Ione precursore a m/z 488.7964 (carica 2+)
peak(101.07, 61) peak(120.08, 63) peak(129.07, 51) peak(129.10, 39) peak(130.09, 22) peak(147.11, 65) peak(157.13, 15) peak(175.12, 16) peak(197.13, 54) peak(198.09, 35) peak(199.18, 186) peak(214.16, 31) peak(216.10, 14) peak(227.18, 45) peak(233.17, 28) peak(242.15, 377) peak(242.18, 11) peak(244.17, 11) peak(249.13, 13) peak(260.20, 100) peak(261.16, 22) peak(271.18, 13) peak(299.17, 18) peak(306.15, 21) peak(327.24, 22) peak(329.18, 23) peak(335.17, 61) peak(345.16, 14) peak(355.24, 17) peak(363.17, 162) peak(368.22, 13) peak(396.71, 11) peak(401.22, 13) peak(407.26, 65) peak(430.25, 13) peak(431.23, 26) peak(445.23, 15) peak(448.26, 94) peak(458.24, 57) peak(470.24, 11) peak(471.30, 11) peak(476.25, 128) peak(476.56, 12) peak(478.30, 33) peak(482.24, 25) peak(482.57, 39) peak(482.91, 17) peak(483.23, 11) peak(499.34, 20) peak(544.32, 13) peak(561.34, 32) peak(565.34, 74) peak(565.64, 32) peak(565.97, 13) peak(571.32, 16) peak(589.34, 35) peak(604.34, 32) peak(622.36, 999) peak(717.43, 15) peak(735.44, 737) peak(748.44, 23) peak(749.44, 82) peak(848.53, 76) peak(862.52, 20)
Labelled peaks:
| m/z | ion |
|---|---|
| 147.11 | y1 +K |
| 260.20 | y2 +I |
| 407.26 | y3 +F |
| 478.30 | y4 +A |
| 565.34 | y5 +S |
| 622.36 | y6 +G |
| 735.44 | y7 +I |
| 368.22 | y7^2+ |
| 848.53 | y8 +I |
| 129.07 | b2 +GA |
| 242.15 | b3 +I |
| 355.24 | b4 +I |
| 129.10 | y1-H2O |
| 130.09 | y1-NH3 |
| 604.34 | y6-H2O |
| 717.43 | y7-H2O |
| 101.07 | a2 |
| 214.16 | a3 |
| 327.24 | a4 |
| 198.09 | internal GSA-H2O |
| 199.18 | internal II-CO |
| 216.10 | internal GSA |
| 227.18 | internal II |
| 233.17 | internal FI-CO |
| 261.16 | internal FI |
| 306.15 | internal SAF |
| 329.18 | internal IGSA |
| 363.17 | internal GSAF |
| 120.08 | F immonium |
Assignment: GAIIGSAFIK [0.99]
Modifications: none
Chemical formula: C46H77N11O12
Theoretical neutral mass: 975.5753 Da
Error: +3.0 ppm
Cleavages seen: 8 of 9
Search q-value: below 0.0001
Source protein: Tryptophan synthase alpha chain (trpA, F0RA56)
Protein's organism: Cellulophaga lytica
Residues the ladder does not order: G1-A2

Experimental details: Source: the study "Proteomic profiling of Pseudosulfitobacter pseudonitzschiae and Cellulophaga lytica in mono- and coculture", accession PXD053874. Species listed for the study: Cellulophaga lytica and Pseudosulfitobacter pseudonitzschiae. Recorded for this sample: material: cells from agar colonies; medium: RMAR agar (1.2% agar). For digestion, trypsin was used. MS/MS on Orbitrap Exploris 480, fragmentation by HCD.